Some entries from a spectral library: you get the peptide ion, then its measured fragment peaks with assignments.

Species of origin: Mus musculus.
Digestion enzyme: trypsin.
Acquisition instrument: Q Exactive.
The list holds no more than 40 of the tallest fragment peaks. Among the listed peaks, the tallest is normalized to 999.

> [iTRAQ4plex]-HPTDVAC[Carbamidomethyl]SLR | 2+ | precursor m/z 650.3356
104.111 64
112.087 50 imm(R-NH3)
120.081 99
145.108 306 intact tag
157.097 49
158.092 131 y1-NH3
175.119 877 y1
177.102 90
179.064 337
181.069 113
182.072 136
205.098 62
214.118 88
235.119 53
236.070 50
254.173 61 a1
273.119 217
282.168 112 b1
291.215 98
314.134 105 internal PTD
320.123 100
333.192 126
348.236 183
408.211 67
413.202 68 internal PTDV
420.188 79
477.209 193
606.303 80 y5
615.290 137
632.317 76
633.300 260
705.371 406 y6
820.394 54 y7
921.445 89 y8
974.476 49
1000.486 56 y9-H2O
1001.473 73 y9-NH3
1018.498 999 y9
1138.537 51
1155.555 415
Conf.: confident, 99%

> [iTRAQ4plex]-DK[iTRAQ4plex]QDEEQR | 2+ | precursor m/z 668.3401
142.938 76
145.109 71 intact tag
159.998 449
164.920 277
175.119 440 y1
178.210 74
260.136 102 b1
286.150 123 y2-NH3
303.177 817 y2
306.851 193
341.017 113
342.018 142
359.028 221
388.212 255 b4 2+
432.220 182 y3
516.291 148 internal K[iTRAQ4plex]QD
517.253 91 b6 2+
525.767 80
538.776 999 y7 2+
548.724 94
561.262 557 y4
581.284 133 b7 2+
631.317 76
645.336 75 internal K[iTRAQ4plex]QDE
659.832 149 prec-NH3 2+
660.395 97 b3
676.289 113 y5
774.372 122
775.422 515 b4
787.326 69 y6-NH3
804.347 102 y6
904.465 185 b5
932.443 274
1005.509 68 a6
1017.455 84
1033.506 268 b6
1076.547 145 y7
1161.558 75 b7
1174.543 136
1191.572 948
Conf.: confident, 99%